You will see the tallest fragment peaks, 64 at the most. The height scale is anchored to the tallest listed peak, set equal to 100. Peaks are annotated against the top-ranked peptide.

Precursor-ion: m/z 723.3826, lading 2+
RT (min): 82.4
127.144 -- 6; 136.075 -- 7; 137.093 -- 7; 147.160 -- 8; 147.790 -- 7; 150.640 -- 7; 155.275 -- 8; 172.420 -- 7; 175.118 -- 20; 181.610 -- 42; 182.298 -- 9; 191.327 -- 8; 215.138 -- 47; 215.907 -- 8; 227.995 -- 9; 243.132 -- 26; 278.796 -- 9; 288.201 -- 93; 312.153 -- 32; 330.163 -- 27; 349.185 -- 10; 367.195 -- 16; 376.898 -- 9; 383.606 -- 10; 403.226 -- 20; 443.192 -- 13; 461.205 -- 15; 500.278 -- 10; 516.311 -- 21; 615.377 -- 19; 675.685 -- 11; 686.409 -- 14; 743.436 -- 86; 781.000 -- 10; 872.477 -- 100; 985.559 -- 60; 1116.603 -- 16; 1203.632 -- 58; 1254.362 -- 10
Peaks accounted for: y8 at 872.48 | y2 at 288.20 | y7 at 743.44 | y9 at 985.56 | y11 at 1203.63 | a2 at 215.14 | b3-H2O at 312.15 | b3 at 330.16 | b2 at 243.13 | y4 at 516.31 | y1 at 175.12 | y3 at 403.23 | y5 at 615.38 | y10 at 1116.60 | b4 at 461.21 | y6 at 686.41 | b4-H2O at 443.19
Peptide call: EISMLEGAVLDIR
Estimated probability: 99%
Competing matches: none in contention
Mods: none
Molecular formula: C62H108N16O21S
Calculated mass: 1444.7596 Da
Source protein: Glutathione S-transferase class-mu 26 kDa isozyme (P08515)
Location: 91-103
Species: Schistosoma japonicum
Order not fixed by the main ion series: E1-I2

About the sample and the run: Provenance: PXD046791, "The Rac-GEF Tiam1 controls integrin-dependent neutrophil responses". Species of origin: Mus musculus. Sample details: material: neutrophils; treatment: fMLP; bait GST-Rac1-G15A; extract: GST-Rac1-G15A pull-down, high-pH reversed-phase fractions. The enzyme used for digestion was trypsin. The instrument in this experiment was Orbitrap Fusion Lumos; ions were fragmented by HCD.